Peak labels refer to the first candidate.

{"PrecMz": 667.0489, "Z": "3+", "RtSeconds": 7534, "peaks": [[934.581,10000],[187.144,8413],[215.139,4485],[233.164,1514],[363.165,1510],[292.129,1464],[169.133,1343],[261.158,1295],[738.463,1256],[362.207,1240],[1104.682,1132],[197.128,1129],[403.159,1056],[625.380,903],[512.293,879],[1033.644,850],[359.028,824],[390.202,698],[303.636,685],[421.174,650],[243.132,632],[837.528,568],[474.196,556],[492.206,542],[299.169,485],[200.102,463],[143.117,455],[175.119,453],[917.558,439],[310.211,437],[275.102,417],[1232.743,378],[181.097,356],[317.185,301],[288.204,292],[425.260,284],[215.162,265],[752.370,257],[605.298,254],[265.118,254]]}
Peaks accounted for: {"y1": 175.12, "a2": 187.14, "b2-H2O": 197.13, "internal QA": 200.10, "b2": 215.14, "internal LF-CO": 233.16, "internal LE": 243.13, "internal LF": 261.16, "y2": 288.20, "internal YQ": 292.13, "internal QAV": 299.17, "internal PVI": 310.21, "b3": 362.21, "internal YQA": 363.17, "internal FLE": 390.20, "internal EYQ-H2O": 403.16, "internal EYQ": 421.17, "y3": 425.26, "internal EYQA": 492.21, "y4": 512.29, "y5": 625.38, "y6": 738.46, "y7": 837.53, "y8-NH3": 917.56, "y8": 934.58, "y9": 1033.64, "y10": 1104.68, "y11": 1232.74}
ID: TLFLEYQAVPVILSHLR
Assignment confidence: very high
Modifications: none
Chemical formula: C95H151N23O24
Precursor mass error: -2.7 ppm
Share of listed intensity explained: 88%
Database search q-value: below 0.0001
Species: Homo sapiens
Neutral mass: 1998.125 Da

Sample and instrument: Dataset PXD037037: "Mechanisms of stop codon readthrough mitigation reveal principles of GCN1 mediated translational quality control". Species listed for the study: Caenorhabditis elegans and Homo sapiens. The proteins had been digested by trypsin. Run on Q Exactive HF, fragmented with HCD.